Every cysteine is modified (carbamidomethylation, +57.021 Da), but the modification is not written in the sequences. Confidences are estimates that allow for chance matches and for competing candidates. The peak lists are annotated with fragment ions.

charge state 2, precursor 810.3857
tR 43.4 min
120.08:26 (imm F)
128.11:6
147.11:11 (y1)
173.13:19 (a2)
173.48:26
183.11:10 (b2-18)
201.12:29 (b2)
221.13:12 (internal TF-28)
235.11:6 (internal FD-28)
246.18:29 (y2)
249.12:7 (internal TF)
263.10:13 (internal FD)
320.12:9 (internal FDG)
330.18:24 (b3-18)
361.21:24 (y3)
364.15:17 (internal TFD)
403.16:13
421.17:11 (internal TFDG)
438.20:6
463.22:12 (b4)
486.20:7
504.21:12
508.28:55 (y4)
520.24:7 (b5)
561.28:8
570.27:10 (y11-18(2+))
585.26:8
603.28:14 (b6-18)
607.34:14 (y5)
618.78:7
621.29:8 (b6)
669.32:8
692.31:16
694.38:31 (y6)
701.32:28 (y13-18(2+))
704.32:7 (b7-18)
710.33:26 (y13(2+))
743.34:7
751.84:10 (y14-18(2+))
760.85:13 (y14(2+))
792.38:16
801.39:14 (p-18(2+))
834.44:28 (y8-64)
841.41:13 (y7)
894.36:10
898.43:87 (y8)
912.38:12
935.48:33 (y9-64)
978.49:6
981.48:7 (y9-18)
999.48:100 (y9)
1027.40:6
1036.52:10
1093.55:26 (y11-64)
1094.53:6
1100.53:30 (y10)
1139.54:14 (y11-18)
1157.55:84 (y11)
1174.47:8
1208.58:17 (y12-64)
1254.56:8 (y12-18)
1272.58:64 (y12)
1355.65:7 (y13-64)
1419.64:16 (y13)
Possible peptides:
1) VTFDGTTGM[+15.9949]SVFDVK, very strong
Molecular formula: C71H110N16O25S; Calculated monoisotopic mass: 1618.7549 Da; Precursor mass error: +1.2 ppm; Backbone bonds with an ion: 14 of 14; Protein match: Ubiquitin-protein ligase E3 RBBP6 family protein (mpe1, B6K0V3); Species: Schizosaccharomyces japonicus; Precursor neutral mass: 1618.757 Da

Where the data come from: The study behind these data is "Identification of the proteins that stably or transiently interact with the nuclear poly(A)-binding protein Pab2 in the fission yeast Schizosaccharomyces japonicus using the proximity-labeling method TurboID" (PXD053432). Material from Schizosaccharomyces japonicus was analysed. The sample: material: vegetative cells; genotype: Pab2-TurboID fusion; treatment: bait: Pab2-TurboID proximity labeling; extract: streptavidin enrichment of biotinylated proteins. The enzyme used for digestion was trypsin. MS/MS on Orbitrap Fusion, fragmentation by HCD.